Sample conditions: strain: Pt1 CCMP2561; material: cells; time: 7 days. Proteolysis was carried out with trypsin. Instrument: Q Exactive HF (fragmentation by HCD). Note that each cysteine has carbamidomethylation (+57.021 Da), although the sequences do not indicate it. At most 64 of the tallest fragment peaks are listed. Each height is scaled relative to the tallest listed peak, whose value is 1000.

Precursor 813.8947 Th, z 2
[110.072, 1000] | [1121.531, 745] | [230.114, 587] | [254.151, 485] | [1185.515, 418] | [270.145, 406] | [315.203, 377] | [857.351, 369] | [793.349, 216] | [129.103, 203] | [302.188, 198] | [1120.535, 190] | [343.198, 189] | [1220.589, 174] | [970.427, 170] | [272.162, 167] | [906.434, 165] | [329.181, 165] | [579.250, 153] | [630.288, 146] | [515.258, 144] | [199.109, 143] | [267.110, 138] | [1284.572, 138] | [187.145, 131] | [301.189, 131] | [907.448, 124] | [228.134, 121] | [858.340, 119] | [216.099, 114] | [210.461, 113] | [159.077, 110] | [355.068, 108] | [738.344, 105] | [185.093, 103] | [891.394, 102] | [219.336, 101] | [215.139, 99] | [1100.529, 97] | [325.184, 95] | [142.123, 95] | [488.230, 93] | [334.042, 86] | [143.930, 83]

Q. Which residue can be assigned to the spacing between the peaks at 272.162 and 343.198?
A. The gap amounts to 71.036; the matching residue is alanine (A) at residue mass 71.037.

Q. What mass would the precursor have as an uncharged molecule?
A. The value is 1625.775 Da, the product of (m/z − 1.00728) and 2.

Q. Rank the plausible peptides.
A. LTGAVSQLYDEM(+15.99)AGR (99%)

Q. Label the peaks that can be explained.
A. 187.145 is a2; 215.139 is b2; 228.134 is int(GAV); 230.114 is int(TGA); 254.151 is b3-18; 272.162 is b3; 315.203 is a4; 325.184 is b4-18; 329.181 is int(SQL); 343.198 is b4; 515.258 is y5-64; 579.250 is y5; 793.349 is y7-64; 857.351 is y7; 906.434 is y8-64; 970.427 is y8; 1185.515 is y10; 1220.589 is y11-64; 1284.572 is y11